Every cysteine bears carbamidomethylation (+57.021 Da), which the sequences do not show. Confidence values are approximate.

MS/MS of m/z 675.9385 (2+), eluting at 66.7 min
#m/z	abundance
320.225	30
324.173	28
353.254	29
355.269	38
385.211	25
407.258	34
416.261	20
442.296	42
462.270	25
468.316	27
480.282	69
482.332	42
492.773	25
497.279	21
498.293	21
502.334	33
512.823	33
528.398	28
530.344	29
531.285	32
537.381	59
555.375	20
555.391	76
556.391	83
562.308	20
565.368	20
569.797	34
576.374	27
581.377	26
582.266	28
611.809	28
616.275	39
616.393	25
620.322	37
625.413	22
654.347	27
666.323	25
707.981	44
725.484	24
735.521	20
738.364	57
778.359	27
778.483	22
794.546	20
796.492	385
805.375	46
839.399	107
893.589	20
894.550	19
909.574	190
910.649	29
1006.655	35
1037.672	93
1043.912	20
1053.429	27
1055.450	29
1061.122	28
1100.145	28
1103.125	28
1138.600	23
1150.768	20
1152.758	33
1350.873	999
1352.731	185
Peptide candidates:
  TVLKLPAVLAPTK, 99%
Modified residues: none; Formula: C64H115N15O16; Calculated mass: 1349.8646 Da; Mass error: -1.6 ppm; Share of listed intensity explained: 53%; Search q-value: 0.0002; Protein: Glycine--tRNA ligase (glyQS, A0A1M5RV21); Position in protein: 401-413; Organism: Flavobacterium johnsoniae; Order taken from the database: P6-L9, P11-K13
What each peak is: 1350.873 [precursor], 796.492 [y8], 909.574 [y9], 1037.672 [y10], 555.391 [b5], 537.381 [b5-H2O], 442.296 [b4], 355.269 [int LKL], 1006.655 [b10], 468.316 [b9++], 778.483 [y8-H2O], 625.413 [y12++], 1150.768 [y11]

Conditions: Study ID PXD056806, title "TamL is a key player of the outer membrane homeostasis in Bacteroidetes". The sample was sourced from Flavobacterium johnsoniae. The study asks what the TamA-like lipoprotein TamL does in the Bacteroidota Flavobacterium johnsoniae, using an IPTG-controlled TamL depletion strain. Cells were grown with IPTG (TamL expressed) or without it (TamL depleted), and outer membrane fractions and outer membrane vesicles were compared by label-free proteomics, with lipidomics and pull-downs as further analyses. The sample: medium: CYE medium. Proteolysis was carried out with trypsin. Instrument | timsTOF Pro.